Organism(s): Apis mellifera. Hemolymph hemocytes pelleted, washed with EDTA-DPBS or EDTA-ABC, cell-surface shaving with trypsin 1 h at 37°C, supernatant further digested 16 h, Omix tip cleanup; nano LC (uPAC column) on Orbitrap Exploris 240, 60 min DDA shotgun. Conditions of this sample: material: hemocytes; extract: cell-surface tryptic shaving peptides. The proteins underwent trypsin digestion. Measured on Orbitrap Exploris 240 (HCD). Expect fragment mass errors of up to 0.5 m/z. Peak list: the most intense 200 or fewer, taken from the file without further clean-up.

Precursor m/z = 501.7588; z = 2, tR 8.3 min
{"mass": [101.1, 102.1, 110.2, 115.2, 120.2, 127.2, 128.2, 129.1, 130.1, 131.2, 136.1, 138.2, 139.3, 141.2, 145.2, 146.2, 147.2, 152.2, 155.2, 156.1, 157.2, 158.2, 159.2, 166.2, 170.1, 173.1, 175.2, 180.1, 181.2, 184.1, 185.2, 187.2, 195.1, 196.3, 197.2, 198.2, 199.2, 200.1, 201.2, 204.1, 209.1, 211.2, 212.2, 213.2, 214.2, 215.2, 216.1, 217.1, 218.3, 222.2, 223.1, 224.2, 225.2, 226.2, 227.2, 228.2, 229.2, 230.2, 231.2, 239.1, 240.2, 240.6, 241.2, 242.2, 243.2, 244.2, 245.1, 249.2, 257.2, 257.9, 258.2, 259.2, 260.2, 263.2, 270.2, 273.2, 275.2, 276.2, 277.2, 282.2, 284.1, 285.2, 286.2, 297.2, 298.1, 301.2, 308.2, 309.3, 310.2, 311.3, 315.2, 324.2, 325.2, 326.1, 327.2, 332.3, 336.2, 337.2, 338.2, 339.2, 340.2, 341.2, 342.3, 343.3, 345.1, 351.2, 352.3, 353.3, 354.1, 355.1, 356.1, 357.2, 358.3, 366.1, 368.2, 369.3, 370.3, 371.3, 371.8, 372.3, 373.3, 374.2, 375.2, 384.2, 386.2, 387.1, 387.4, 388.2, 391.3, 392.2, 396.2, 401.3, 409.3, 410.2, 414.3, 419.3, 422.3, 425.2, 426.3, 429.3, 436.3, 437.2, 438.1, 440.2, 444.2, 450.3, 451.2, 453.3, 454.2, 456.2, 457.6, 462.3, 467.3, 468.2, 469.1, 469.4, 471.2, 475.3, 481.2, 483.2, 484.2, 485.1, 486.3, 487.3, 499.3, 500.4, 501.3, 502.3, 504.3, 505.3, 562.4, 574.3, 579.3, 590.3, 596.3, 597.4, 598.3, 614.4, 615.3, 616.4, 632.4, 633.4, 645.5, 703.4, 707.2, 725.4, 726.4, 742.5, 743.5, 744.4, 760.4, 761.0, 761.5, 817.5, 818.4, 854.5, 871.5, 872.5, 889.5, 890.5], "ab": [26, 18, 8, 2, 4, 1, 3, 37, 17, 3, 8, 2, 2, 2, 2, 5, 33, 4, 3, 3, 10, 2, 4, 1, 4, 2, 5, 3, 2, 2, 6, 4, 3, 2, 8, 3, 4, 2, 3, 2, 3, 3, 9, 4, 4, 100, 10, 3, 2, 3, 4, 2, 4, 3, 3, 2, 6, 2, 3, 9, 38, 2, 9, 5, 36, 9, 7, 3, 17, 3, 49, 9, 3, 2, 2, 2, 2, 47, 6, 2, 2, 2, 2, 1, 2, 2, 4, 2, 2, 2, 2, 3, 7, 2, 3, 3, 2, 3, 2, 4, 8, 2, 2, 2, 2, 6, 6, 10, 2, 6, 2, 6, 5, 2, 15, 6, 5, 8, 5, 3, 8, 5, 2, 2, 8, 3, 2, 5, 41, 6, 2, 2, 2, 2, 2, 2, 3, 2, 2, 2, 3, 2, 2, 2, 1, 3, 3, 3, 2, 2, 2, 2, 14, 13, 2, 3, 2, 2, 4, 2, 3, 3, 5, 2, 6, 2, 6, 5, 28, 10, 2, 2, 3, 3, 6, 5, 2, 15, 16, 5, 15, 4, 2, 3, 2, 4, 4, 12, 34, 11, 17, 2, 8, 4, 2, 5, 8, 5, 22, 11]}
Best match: LEQQIDEK, confident, 99%
Monoisotopic mass: 1001.5029 Da; Share of listed intensity explained: 45%; Bonds covered: 7 of 7; Protein: Digestive cysteine proteinase 1 (LOC409517, A0A7M7GQ25); Residues the ladder does not order: none
Marked peaks: 129.1 = y1-H2O; 147.2 = y1; 215.2 = a2; 225.2 = b2-H2O; 243.2 = b2; 258.2 = y2-H2O; 276.2 = y2; 353.3 = b3-H2O; 371.3 = b3; 373.3 = y3-H2O; 391.3 = y3; 392.2 = y3 M+1; 499.3 = b4; 500.4 = b4 M+1; 504.3 = y4; 505.3 = y4 M+1; 614.4 = y5-H2O; 615.3 = y5-NH3; 616.4 = y5-NH3 M+1; 632.4 = y5; 633.4 = y5 M+1; 742.5 = y6-H2O; 743.5 = y6-NH3; 744.4 = y6-NH3 M+1; 760.4 = y6; 889.5 = y7; 890.5 = y7 M+1